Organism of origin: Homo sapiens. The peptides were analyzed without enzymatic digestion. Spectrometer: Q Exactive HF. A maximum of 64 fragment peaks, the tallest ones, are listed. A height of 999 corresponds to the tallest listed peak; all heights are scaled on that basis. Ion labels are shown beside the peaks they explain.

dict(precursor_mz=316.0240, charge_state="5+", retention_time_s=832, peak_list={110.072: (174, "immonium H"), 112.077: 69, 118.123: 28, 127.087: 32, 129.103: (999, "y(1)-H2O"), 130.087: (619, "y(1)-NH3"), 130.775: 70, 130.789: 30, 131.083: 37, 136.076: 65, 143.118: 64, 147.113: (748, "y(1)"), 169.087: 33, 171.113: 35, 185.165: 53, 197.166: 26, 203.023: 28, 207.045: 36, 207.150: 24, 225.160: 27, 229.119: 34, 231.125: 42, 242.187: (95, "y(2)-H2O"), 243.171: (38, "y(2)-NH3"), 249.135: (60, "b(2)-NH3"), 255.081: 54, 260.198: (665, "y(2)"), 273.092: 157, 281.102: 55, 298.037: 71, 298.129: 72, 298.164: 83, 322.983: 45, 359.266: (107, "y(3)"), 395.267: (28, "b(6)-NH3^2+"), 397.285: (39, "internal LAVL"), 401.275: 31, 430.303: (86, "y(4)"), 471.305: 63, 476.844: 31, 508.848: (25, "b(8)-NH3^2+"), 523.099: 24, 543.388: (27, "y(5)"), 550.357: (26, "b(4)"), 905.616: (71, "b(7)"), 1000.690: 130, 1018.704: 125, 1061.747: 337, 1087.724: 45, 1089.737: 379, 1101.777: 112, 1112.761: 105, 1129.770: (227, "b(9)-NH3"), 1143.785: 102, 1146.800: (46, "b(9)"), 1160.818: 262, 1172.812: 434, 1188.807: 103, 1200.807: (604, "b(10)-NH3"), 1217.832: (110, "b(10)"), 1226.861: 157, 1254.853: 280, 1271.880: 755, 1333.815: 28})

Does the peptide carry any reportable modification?
No, nothing to report.

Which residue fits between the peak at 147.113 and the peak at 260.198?
The gap amounts to 113.085; the matching residue is leucine or isoleucine (L/I) at residue mass 113.084.

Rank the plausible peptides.
* KHKRKKVKLAVLK (almost certain, 99%)

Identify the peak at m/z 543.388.
m/z 543.388, ion y(5), the last 5 residues (LAVLK), charge 1+.

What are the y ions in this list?
y1, y2, y3, y4 and y5.

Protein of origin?
Ubiquitin-ribosomal protein eS31 fusion protein (RPS27A, P62979), residues 92 to 104.

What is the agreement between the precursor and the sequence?
The calculated m/z comes out at 316.0238, for an error of +0.7 ppm.